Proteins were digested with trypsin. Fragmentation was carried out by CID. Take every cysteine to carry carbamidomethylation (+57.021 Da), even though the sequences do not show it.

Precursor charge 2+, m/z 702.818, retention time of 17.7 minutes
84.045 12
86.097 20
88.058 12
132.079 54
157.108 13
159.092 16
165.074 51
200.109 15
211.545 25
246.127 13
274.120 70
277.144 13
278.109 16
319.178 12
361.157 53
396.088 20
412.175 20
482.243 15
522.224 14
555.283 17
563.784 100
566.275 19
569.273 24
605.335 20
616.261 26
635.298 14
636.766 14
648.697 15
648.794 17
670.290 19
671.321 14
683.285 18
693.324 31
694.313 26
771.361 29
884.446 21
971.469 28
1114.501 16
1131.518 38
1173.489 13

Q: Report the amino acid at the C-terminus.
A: That is arginine (R).

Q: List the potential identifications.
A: SWCSLTTSYSGR 99%

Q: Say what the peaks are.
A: 319.178 y3, 482.243 y4, 569.273 y5, 771.361 y7, 884.446 y8, 971.469 y9, 1131.518 y10, 274.120 b2, 1173.489 b10, 157.108 y1-H2O, 1114.501 y10-NH3, 616.261 b5-H2O, 246.127 a2, 694.313 prec-NH3^2, 361.157 int. CSL, 86.097 imm(L/I), 159.092 imm(W)